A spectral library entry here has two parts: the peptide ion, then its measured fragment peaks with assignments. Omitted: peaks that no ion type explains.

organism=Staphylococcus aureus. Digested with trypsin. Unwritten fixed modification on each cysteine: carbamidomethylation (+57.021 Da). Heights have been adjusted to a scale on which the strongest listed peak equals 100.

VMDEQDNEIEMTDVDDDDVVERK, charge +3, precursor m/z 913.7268
203.121 100 a2
303.215 19 y2
359.121 21 int(DNE)
531.326 27 y4
630.394 18 y5
954.446 22 y16++
961.343 19 b8
975.476 19 y8
1090.499 51 y9
1124.498 21 y19-NH3++
1189.579 39 y10
1255.036 57 y21++
1304.605 29 y11
1405.640 37 y12
1536.705 42 y13
1665.747 29 y14
Posterior probability: 0.99

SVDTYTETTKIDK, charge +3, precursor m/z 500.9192
129.102 8 y1-H2O
130.086 4 y1-NH3
136.076 34 Imm-Y
147.113 6 y1
159.113 100 a2
187.108 16 b2
189.087 10 int(DT-CO)
199.071 2 int(DT-H2O)
203.103 1 int(TT)
215.103 1 int(VD)
217.082 8 int(DT)
230.149 3 int(TK)
231.097 2 int(TE)
237.123 12 int(TY-CO)
247.107 2 int(TY-H2O)
262.140 7 y2
265.118 5 int(TY)
302.135 2 b3
331.199 1 int(TTK)
362.135 7 int(DTY-H2O)
375.224 4 y3
380.145 1 int(DTY)
444.283 1 int(TTKI)
459.251 1 y8-H2O++
468.257 5 y8++
481.195 2 int(DTYT)
503.319 3 y4
540.784 3 y9-H2O++
549.789 7 y9++
591.305 1 y10-H2O++
600.314 3 y10++
604.368 5 y5
648.819 5 y11-H2O++
657.826 9 y11++
705.416 10 y6
816.446 3 y7-H2O
834.458 12 y7
917.497 3 y8-H2O
935.505 21 y8
1080.553 1 y9-H2O
1098.570 6 y9
Posterior probability: 0.99

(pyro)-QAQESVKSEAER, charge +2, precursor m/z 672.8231
175.119 81 y1
311.135 69 b3
453.236 31 y8++
509.203 35 b5-H2O
591.273 82 y5
663.819 35 prec-H2O++
664.306 24 prec-NH3++
719.368 100 y6
818.442 43 y7
905.470 60 y8
Posterior probability: 0.99

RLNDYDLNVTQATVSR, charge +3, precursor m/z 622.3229
136.076 21 Imm-Y
175.119 33 y1
462.268 22 y4
499.263 18 b4
533.303 26 y5
661.364 33 y6
762.403 100 y7
777.352 54 b6
861.479 11 y8
890.439 23 b7
1004.482 52 b8
Posterior probability: 0.99